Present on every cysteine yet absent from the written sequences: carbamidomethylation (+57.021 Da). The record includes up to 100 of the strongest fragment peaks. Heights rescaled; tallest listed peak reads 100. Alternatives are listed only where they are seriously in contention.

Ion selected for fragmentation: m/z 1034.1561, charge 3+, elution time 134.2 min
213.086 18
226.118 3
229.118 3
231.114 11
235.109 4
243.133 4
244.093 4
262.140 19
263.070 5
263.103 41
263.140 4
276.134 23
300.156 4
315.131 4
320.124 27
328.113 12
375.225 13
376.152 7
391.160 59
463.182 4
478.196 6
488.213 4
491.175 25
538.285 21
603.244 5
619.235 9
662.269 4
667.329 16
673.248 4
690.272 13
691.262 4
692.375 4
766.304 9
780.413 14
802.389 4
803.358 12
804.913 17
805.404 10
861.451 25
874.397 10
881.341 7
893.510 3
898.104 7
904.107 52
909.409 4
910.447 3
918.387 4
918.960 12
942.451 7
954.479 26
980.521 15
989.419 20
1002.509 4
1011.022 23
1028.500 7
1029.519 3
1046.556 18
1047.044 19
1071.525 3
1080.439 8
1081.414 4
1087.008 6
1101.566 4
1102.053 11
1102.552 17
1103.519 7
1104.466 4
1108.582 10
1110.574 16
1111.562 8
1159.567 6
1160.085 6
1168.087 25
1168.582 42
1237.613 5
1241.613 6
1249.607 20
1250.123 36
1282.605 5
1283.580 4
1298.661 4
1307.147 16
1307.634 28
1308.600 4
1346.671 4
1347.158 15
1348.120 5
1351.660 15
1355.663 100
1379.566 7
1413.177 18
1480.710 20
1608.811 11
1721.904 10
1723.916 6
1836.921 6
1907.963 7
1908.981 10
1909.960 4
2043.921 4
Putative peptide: AGFDPDYDQALADIKENEQSLLEYLDK, very high
Modifications: none; Molecular formula: C137H206N32O50; Cleavages seen: 23 of 26; Order not shown by the fragments: A1-F3, D26-K27
Explained peaks: 213.086 is int DP, 229.118 is int DI, 235.109 is int FD-28, 243.133 is int LE, 244.093 is int DQ, 262.140 is y2, 263.103 is int FD, 276.134 is b3, 300.156 is int LAD, 315.131 is int DQA, 320.124 is int GFD, 328.113 is int DPD, 375.225 is y3, 376.152 is int PDY, 391.160 is b4, 478.196 is int YDQA, 488.213 is b5, 491.175 is int DPDY, 538.285 is y4, 603.244 is b6, 619.235 is int PDYDQ, 667.329 is y5, 690.272 is int PDYDQA, 766.304 is b7, 780.413 is y6, 804.913 is y13^2, 861.451 is y14^2, 881.341 is b8, 893.510 is y7, 910.447 is y15-17^2, 918.960 is y15^2, 942.451 is y24^3, 954.479 is y16^2, 980.521 is y8, 1002.509 is y17-17^2, 1011.022 is y17^2, 1028.500 is precursor-17^3, 1046.556 is y18^2, 1080.439 is b10, 1101.566 is y19-18^2, 1102.053 is y19-17^2, 1102.552 is y19-17^2 M+1, 1108.582 is y9, 1110.574 is y19^2, 1159.567 is y20-17^2, 1168.087 is y20^2, 1168.582 is y20^2 M+1, 1237.613 is y10, 1249.607 is y21^2, 1307.147 is y22^2, 1346.671 is y23-18^2, 1347.158 is y23-17^2, 1351.660 is y11, 1355.663 is y23^2, 1379.566 is b13, 1413.177 is y24^2, 1480.710 is y12, 1608.811 is y13, 1721.904 is y14, 1836.921 is y15, 1907.963 is y16, 1908.981 is y16 M+1

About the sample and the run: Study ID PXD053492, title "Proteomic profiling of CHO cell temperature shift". The sample derives from Cricetulus griseus. Sample conditions: strain: CHO-K1 (monoclonal antibody producing); material: cells; medium: SFM-II; treatment: 37 °C (no shift). Proteins were proteolysed with trypsin. Mass spectrometer Orbitrap Eclipse, fragmentation HCD.